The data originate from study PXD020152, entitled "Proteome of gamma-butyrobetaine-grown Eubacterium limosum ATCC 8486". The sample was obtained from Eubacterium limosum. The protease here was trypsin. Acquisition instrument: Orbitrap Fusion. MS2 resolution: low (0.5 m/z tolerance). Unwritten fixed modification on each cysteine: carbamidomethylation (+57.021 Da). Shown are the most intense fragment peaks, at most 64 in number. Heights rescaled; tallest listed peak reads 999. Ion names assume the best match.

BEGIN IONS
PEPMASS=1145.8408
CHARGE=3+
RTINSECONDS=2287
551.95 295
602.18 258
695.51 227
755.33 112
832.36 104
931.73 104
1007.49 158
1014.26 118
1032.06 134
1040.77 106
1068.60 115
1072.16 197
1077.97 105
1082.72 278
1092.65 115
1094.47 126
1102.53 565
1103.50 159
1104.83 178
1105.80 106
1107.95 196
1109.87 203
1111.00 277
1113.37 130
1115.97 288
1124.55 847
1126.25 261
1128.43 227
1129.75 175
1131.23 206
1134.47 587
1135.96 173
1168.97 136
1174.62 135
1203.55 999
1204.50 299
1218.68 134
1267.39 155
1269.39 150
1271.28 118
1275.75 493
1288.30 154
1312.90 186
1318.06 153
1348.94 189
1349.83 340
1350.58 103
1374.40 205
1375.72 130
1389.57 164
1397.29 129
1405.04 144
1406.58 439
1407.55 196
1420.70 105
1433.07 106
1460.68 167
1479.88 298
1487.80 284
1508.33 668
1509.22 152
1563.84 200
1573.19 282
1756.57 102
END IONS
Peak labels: [(755.33, "y7"), (1102.53, "y10 +PSY"), (551.95, "y10(2+)"), (1203.55, "y11 +T"), (1389.57, "y13 +SV"), (695.51, "y13(2+)"), (1460.68, "y14 +A"), (1218.68, "y23(2+)"), (1275.75, "y24(2+) +N"), (1406.58, "y26(2+) +NF"), (1479.88, "y27(2+) +F"), (1508.33, "y28(2+) +G"), (1573.19, "y29(2+) +E"), (1077.97, "y30(3+) +S"), (1174.62, "b11"), (1374.40, "b13 +AE"), (1487.80, "b14 +I"), (1405.04, "b27(2+)"), (1107.95, "b21-18(2+)"), (1103.50, "y10 13C"), (1204.50, "y11 13C")]
Matches:
1) M[Oxidation]GSEGFNFNSSAEIMDEIASVTPSYAGVSHER [90%]
Molecular formula: C145H219N39O54S2
From protein: Formate dehydrogenase subunit alpha (B2M23_12645, A0AAC9QV84)
Residues: 699-730
Residues whose order the peaks leave open: M1-G2, N7-F8, A12-E13, M15-I18, S20-V21, P23-Y25, A26-G27, V28-R32